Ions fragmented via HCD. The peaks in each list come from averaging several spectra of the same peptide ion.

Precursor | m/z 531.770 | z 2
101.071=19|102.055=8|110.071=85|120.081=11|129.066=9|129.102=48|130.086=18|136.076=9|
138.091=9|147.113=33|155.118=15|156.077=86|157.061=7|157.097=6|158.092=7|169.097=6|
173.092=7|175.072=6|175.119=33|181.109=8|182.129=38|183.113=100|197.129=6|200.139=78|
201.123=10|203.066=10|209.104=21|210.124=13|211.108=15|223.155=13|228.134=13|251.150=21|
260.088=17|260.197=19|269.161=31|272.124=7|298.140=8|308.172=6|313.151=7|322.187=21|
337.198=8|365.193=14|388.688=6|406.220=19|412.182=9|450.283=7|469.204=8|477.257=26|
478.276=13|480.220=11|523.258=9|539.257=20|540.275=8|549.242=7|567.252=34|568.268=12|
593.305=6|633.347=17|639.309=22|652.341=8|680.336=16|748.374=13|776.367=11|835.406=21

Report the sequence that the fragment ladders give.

The precursor sits at m/z 531.770 with charge 2+, so the neutral mass is 1061.525 Da.

We read the y series from the C-terminus, starting from water plus a proton (19.018):
y1 156.077: +137.059 = H
y2 269.161: +113.084 = L/I
y3 406.220: +137.059 = H
y4 477.257: +71.037 = A
y? 633.347: +156.090 = a gap that could be R, or G + V
y? 748.374: +115.027 = D
y? 835.406: +87.032 = S
Subtract the last y ion from the whole peptide (MH+): 227.13 = a gap that could be A + R, or L/I + N, or Q + V

Putting the steps together: <gap 227.13>SD<gap 156.090>AHLH. This is not a full sequence. Read L as L or I.

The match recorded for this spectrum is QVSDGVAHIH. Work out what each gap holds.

QV accounts for the 227.13 gap (calc. 227.127).
GV accounts for the 156.090 gap (calc. 156.090).
Peptide mass: 1061.525 Da (calculated).

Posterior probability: 99%
Peak annotations: 101.071 is a(1) | 110.071 is imm H | 129.102 is internal-GV-CO | 156.077 is y(1) | 157.097 is internal-GV | 175.072 is internal-SD-CO | 181.109 is internal-AH-CO | 200.139 is a(2) | 203.066 is internal-SD | 209.104 is internal-AH | 210.124 is b(2)-H2O | 211.108 is b(2)-NH3 | 228.134 is b(2) | 251.150 is y(2)-H2O | 260.088 is internal-SDG | 269.161 is y(2) | 272.124 is internal-DGV | 298.140 is b(3)-NH3 | 308.172 is internal-VAH | 322.187 is internal-AHI | 365.193 is internal-GVAH | 388.688 is b(8)-H2O++ | 406.220 is y(3) | 412.182 is b(4)-H2O | 469.204 is b(5)-H2O | 477.257 is y(4) | 523.258 is parent-NH3++ | 568.268 is b(6)-H2O | 633.347 is y(6) | 639.309 is b(7)-H2O | 748.374 is y(7) | 776.367 is b(8)-H2O | 835.406 is y(8)